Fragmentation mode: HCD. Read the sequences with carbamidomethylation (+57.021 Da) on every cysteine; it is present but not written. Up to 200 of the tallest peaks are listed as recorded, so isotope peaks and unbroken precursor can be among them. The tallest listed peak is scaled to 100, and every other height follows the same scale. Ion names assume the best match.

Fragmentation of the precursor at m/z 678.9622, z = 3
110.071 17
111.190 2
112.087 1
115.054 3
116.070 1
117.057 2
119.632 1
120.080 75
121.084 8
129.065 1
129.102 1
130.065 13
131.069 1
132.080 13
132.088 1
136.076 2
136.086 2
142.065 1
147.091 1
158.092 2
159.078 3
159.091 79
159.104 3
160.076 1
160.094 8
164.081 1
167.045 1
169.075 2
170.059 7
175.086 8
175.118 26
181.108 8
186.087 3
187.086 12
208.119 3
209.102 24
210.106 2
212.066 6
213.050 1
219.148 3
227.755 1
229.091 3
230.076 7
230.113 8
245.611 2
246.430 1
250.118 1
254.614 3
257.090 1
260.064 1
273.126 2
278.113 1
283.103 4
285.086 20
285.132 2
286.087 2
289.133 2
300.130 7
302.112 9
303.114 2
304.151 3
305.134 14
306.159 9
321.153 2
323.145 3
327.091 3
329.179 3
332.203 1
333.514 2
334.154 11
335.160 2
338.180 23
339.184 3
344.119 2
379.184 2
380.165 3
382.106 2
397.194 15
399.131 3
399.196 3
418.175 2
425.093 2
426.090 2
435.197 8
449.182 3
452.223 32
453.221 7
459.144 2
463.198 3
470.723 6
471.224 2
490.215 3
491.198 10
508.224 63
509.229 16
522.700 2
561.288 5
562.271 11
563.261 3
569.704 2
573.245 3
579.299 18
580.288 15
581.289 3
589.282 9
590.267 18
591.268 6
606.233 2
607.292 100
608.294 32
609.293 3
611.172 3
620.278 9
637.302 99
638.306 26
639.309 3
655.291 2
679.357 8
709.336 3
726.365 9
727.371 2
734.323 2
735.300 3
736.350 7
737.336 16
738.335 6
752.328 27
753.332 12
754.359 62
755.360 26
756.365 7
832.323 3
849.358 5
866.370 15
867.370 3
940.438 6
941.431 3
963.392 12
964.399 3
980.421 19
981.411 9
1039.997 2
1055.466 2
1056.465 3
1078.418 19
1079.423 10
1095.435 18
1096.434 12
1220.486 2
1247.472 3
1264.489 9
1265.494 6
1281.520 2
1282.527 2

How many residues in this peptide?
Residues: 17.

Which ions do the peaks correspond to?
y(1) at 175.12; y(2) at 338.18; y(3) at 452.22; y(5) at 637.30; y(6) at 752.33; y(7) at 866.37; y(8) at 980.42; y(9) at 1095.44; y(10) at 1281.52; b(2) at 209.10; b(3) at 323.15; b(4) at 380.17; b(5) at 508.22; b(5)^2+ at 254.61; b(6) at 607.29; b(6)^2+ at 304.15; b(7) at 754.36; b(8) at 940.44; b(8)^2+ at 470.72; b(9) at 1055.47; b(15)^2+ at 849.36; y(1)-17 at 158.09; y(2)-17 at 321.15; y(3)-17 at 435.20; y(4)-18 at 562.27; y(4)-17 at 563.26; y(5)-17 at 620.28; y(6)-18 at 734.32; y(6)-17 at 735.30; y(8)-17 at 963.39; y(9)-17 at 1078.42; y(10)-17 at 1264.49; b(3)-18 at 305.13; b(5)-18 at 490.22; b(5)-17 at 491.20; b(5)-18^2+ at 245.61; b(6)-18 at 589.28; b(6)-17 at 590.27; b(7)-18 at 736.35; b(7)-17 at 737.34; a(2) at 181.11; a(6) at 579.30; a(7) at 726.37; AN internal at 186.09; NN internal at 229.09; DN internal at 230.08; NY-28 internal at 250.12; NY internal at 278.11; NGQ internal at 300.13; WD internal at 302.11; FW-28 internal at 306.16; FW internal at 334.15; DNN internal at 344.12; NGQV internal at 399.20; FWD internal at 449.18; DNND internal at 459.14; immonium H at 110.07; immonium R-17 at 112.09; immonium F at 120.08; immonium Y at 136.08; immonium W at 159.09; immonium F isotope at 121.08; immonium W isotope at 160.09; b(2) isotope at 210.11; WD internal isotope at 303.11; FW internal isotope at 335.16; y(2) isotope at 339.18; b(8)^2+ isotope at 471.22; b(5) isotope at 509.23; b(6)-17 isotope at 591.27; b(6) isotope at 608.29; b(6) 2nd isotope at 609.29; y(5) isotope at 638.31; y(5) 2nd isotope at 639.31; a(7) isotope at 727.37; b(7)-17 isotope at 738.34; y(6) isotope at 753.33; b(7) isotope at 755.36; b(7) 2nd isotope at 756.37; y(7) isotope at 867.37; y(8)-17 isotope at 964.40; y(9)-17 isotope at 1079.42; y(9) isotope at 1096.43; y(10)-17 isotope at 1265.49; y(10) isotope at 1282.53

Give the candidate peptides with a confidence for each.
{"HANGQVFWDNNDGQNYR": "99%"}

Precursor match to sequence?
Calculated m/z 678.9649 implies an error of -4.0 ppm.

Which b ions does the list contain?
b2, b3, b4, b5, b6, b7, b8, b9 and b15.